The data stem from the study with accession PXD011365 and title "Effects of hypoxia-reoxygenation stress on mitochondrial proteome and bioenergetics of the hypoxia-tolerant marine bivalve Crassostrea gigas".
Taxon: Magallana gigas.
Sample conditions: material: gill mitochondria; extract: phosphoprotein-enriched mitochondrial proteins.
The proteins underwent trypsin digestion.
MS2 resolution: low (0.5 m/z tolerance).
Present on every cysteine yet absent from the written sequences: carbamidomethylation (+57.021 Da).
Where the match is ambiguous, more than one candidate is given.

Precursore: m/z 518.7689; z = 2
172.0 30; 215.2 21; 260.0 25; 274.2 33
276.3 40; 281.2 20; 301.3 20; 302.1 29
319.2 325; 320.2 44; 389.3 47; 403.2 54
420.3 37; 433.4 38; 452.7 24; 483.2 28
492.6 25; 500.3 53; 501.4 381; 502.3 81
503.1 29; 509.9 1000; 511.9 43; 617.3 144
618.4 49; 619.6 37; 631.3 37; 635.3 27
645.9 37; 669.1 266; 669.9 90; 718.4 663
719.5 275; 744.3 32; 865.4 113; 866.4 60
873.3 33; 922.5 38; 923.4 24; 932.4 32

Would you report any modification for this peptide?
No, none to report.

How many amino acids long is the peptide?
Number of residues: 9.

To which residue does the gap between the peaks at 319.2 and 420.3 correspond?
That is a gap of 101.1, so it matches threonine (T) (residue mass 101.0).

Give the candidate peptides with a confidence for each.
NGFTDLLEK, probability 99%

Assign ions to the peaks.
b2 172.0 | y2 276.3 | b3-H2O 301.3 | b3-NH3 302.1 | b3 319.2 | y3 389.3 | b4-NH3 403.2 | b4 420.3 | y7(2+) 433.4 | parent-H2O(2+) 509.9 | y5 617.3 | y5 13C 618.4 | b6-NH3 631.3 | y6 718.4 | y6 13C 719.5 | b7-NH3 744.3 | y7 865.4 | y7 13C 866.4 | b8-NH3 873.3 | y8 922.5 | y8 13C 923.4

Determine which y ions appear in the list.
y2, y3, y5, y6, y7 and y8.